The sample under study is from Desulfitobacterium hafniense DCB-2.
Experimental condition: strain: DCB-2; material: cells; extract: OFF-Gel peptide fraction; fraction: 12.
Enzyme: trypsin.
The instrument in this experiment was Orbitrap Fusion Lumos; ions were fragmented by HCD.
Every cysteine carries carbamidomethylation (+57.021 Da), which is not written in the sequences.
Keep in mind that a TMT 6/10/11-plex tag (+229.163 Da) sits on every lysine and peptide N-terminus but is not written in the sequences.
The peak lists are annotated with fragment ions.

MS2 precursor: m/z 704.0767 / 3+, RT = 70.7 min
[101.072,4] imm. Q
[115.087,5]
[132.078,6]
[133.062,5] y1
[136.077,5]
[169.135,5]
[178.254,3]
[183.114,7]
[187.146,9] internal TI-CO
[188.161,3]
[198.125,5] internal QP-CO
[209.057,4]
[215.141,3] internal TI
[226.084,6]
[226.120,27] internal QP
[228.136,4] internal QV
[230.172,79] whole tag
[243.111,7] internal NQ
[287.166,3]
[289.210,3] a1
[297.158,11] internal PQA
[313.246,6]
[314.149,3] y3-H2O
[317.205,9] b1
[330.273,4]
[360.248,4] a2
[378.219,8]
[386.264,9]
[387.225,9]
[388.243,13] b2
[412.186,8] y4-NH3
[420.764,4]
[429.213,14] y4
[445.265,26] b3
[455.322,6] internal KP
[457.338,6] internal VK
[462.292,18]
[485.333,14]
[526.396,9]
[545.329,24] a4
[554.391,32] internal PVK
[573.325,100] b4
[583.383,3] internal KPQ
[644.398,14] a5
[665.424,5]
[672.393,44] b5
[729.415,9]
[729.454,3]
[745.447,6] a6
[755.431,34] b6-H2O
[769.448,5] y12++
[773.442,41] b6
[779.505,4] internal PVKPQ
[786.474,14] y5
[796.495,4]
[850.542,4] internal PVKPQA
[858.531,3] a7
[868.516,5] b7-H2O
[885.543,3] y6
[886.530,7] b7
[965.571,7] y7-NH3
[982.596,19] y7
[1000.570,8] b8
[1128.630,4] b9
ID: SAGQVTINQPVKPQAN (0.99)
Intensity explained: 81%
Cleavages seen: 13 of 15
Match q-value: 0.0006
Neutral mass: 2109.208 Da
Peptide ends: one end was not made by the enzyme
Residues the ladder does not order: P13-A15